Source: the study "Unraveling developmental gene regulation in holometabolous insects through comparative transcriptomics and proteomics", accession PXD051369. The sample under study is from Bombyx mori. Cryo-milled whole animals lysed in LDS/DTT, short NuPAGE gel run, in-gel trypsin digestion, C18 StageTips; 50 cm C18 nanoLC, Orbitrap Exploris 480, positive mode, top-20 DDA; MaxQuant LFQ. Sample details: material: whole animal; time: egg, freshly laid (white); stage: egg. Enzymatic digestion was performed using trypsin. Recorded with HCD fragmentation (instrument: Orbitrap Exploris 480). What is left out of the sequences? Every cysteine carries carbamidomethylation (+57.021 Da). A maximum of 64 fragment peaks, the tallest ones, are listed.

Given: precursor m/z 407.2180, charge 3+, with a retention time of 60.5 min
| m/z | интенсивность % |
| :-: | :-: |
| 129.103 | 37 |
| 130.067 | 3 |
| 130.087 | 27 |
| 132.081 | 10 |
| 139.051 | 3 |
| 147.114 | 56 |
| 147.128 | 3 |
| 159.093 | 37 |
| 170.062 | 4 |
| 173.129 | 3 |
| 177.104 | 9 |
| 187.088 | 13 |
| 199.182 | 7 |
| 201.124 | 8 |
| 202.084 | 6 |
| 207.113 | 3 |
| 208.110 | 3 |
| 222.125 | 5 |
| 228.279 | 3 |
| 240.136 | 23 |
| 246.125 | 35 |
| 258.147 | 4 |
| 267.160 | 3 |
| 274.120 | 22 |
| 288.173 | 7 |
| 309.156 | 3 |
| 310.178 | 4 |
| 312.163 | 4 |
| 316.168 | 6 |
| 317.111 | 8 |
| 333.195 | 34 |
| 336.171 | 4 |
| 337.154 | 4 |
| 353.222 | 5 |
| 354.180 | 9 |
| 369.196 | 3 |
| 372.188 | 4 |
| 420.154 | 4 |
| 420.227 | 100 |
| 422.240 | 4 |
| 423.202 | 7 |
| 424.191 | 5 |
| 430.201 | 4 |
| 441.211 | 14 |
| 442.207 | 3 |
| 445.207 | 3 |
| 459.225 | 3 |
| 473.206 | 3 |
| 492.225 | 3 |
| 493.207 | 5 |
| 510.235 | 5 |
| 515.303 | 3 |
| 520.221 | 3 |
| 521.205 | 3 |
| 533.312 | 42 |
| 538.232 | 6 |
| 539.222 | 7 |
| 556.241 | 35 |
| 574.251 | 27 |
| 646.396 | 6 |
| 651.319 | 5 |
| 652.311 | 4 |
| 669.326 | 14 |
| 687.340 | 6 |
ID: EKNSDLISWK
ID confidence: firm
Competing matches: -
Chemical formula: C54H86N14O18 | Calculated mass: 1218.6245 Da | Order taken from the database: E1-K2
Annotation: 129.103 y1-H2O; 130.087 y1-NH3; 147.114 y1; 159.093 immonium W; 173.129 internal IS-CO; 201.124 internal IS; 202.084 internal NS; 240.136 b2-H2O; 246.125 internal SW-CO; 258.147 b2; 267.160 y4++; 274.120 internal SW; 316.168 y2-NH3; 317.111 internal NSD; 333.195 y2; 354.180 b3-H2O; 372.188 b3; 420.227 y3; 441.211 b4-H2O; 445.207 internal KNSD; 459.225 b4; 515.303 y4-H2O; 533.312 y4; 556.241 b5-H2O; 574.251 b5; 646.396 y5; 669.326 b6-H2O; 687.340 b6